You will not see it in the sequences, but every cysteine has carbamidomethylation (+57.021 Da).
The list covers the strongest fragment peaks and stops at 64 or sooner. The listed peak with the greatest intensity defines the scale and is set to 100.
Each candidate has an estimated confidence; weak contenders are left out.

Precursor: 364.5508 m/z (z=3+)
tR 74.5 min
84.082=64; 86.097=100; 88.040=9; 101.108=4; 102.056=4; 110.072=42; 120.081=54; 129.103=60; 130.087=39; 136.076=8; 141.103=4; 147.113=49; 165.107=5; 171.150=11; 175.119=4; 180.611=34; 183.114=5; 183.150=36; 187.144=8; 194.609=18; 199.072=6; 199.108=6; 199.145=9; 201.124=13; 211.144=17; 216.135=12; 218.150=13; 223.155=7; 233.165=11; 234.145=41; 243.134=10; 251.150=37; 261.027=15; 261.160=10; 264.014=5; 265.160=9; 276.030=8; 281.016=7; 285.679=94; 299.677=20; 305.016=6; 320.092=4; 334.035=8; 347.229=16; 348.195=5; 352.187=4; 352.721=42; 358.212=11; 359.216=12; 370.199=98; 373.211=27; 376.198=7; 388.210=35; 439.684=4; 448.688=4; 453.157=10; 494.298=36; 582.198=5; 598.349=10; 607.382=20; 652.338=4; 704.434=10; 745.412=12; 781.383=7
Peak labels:
m/z 84.082: K-NH3 immonium
m/z 86.097: L/I immonium
m/z 101.108: K immonium
m/z 102.056: a1
m/z 120.081: F immonium
m/z 129.103: y1-H2O
m/z 130.087: y1-NH3
m/z 147.113: y1
m/z 216.135: y2-H2O
m/z 234.145: y2
m/z 243.134: b2
m/z 348.195: int(LFS)
m/z 494.298: y4
m/z 598.349: b5
m/z 607.382: y5
First choice: ELIEILFSK (85%); ELIEIFLSK (10%)
Molecular formula: C52H86N10O15
Calculated monoisotopic mass: 1090.6274 Da
Bond coverage: 5 of 8
Protein match: Antiviral helicase SKI2 (SKI2, P35207)
Location: 705-713
Precursor neutral mass: 1090.631 Da

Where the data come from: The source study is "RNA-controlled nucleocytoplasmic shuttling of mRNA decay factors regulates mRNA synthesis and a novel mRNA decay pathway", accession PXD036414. Source organism: Saccharomyces cerevisiae. Conditions of this sample: treatment: anti-FLAG pull-down (bait Xrn1-FLAG); extract: SDS-PAGE in-gel tryptic digest. The digestion used trypsin. MS/MS on Q Exactive, fragmentation by HCD.